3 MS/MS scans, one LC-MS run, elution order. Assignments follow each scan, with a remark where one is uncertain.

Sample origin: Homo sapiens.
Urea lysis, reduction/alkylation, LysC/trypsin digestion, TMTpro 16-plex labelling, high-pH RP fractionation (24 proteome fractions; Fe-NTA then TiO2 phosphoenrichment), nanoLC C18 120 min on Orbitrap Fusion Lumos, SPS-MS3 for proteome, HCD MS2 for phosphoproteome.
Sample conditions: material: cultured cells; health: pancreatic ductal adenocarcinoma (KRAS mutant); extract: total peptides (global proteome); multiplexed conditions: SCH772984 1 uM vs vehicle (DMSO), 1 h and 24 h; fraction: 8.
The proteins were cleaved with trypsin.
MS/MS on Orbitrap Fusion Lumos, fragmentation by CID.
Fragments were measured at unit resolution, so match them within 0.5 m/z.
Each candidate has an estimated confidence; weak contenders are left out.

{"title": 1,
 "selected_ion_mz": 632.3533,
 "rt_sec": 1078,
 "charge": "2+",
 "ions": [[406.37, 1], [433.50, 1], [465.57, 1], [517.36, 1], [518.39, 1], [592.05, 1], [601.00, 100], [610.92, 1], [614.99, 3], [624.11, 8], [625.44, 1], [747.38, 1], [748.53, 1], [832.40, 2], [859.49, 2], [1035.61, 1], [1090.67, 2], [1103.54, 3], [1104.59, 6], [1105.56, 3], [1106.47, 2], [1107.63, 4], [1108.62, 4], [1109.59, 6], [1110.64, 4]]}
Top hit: unassigned

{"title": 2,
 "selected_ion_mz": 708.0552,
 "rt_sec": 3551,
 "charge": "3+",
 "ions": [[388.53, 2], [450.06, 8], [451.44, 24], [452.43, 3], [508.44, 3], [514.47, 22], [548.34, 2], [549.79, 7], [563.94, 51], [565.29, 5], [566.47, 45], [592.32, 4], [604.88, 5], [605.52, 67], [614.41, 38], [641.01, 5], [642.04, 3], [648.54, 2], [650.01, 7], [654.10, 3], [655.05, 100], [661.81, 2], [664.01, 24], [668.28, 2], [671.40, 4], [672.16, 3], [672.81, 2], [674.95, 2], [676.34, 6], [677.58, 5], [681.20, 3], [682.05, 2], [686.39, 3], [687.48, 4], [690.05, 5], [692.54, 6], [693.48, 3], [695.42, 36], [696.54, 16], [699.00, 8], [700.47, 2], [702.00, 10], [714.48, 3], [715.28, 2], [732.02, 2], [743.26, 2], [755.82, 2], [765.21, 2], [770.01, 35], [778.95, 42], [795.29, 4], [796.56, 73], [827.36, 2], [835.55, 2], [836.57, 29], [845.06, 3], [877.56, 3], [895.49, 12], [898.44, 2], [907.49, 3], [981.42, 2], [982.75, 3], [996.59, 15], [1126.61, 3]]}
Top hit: [TMTpro]-AGYLM[Oxidation]GLNSAEMLK[TMTpro] [0.70]
Peak annotations: 451.44 y1, 452.43 y1 isotope, 605.52 y8²⁺, 614.41 b9²⁺, 650.01 b10²⁺, 695.42 y3, 696.54 y3 isotope, 702.00 precursor-H2O³⁺, 714.48 b11²⁺, 836.57 b13²⁺ or y12-H2O²⁺, 877.56 y5-H2O, 895.49 y5

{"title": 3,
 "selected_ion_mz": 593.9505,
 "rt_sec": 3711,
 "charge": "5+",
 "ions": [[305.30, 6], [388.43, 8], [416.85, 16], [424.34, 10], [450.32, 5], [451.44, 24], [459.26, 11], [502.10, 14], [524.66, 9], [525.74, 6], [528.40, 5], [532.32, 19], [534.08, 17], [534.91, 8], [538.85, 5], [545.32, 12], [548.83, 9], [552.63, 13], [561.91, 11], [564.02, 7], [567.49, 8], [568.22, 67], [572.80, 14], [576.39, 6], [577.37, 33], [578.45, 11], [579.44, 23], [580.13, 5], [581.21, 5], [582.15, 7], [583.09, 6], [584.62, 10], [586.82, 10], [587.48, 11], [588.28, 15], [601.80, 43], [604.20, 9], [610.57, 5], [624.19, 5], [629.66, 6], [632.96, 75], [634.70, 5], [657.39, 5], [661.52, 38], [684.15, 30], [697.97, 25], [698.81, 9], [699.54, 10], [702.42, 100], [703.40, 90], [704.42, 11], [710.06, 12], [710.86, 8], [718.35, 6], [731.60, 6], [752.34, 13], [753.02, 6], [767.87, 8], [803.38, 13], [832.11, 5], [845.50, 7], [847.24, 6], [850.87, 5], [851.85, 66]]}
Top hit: none found